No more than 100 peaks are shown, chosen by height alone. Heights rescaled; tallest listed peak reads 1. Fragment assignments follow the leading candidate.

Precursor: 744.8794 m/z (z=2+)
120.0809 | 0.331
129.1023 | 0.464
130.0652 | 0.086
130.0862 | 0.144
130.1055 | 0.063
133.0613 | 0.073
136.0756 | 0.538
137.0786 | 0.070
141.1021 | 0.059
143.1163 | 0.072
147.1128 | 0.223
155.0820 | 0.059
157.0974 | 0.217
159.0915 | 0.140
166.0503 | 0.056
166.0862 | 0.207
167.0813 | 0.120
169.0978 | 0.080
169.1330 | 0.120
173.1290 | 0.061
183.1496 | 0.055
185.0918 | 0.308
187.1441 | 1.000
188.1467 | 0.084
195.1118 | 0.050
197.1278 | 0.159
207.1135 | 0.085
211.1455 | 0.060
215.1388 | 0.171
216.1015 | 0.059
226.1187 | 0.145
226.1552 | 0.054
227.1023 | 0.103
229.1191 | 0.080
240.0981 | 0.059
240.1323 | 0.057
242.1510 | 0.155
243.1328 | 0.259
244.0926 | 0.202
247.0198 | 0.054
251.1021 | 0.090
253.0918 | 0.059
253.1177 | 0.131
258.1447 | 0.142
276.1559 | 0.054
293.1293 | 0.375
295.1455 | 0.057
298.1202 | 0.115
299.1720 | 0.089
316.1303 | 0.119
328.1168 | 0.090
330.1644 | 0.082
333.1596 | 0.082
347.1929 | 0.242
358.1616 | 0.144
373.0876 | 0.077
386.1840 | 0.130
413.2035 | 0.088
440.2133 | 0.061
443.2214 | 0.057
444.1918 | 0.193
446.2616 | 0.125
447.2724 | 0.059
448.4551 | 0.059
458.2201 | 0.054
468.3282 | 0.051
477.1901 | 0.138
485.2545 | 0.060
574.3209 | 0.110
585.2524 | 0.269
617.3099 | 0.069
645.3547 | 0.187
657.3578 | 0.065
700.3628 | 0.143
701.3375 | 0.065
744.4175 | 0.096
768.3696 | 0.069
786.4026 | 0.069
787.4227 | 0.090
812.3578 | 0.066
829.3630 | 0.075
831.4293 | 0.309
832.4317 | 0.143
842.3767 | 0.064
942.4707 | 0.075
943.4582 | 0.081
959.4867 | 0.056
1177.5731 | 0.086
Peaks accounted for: y1-H2O = 129.1023 | y1-NH3 = 130.0862 | y1-H2O isotope = 130.1055 | y1 = 147.1128 | Imm-W = 159.0915 | a2 = 173.1290 | y2-H2O = 258.1447 | y2 = 276.1559 | y3-NH3 = 330.1644 | y3 = 347.1929 | y4 = 446.2616 | y5 = 574.3209 | y6 = 645.3547 | y7 = 831.4293 | y7 isotope = 832.4317 | y8-NH3 = 942.4707 | y8 = 959.4867
Putative peptide: SIPTMQWAQVAEK
P(correct): 98%
Next best: none found
PTMs: none; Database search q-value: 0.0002; Protein match: alcohol dehydrogenase (ALT_2781, A0AAN5YWL2); Observed mass: 1487.744 Da

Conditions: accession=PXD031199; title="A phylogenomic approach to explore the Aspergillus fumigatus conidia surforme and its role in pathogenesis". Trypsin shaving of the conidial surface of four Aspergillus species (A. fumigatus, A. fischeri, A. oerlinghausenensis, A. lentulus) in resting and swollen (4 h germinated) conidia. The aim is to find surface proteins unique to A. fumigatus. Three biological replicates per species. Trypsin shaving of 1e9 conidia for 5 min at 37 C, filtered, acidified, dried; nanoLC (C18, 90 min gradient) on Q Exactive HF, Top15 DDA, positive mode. Recorded for this sample: material: conidial surface peptides (trypsin shaving); medium: potato dextrose agar. Proteolysis: trypsin. Recorded on Q Exactive HF.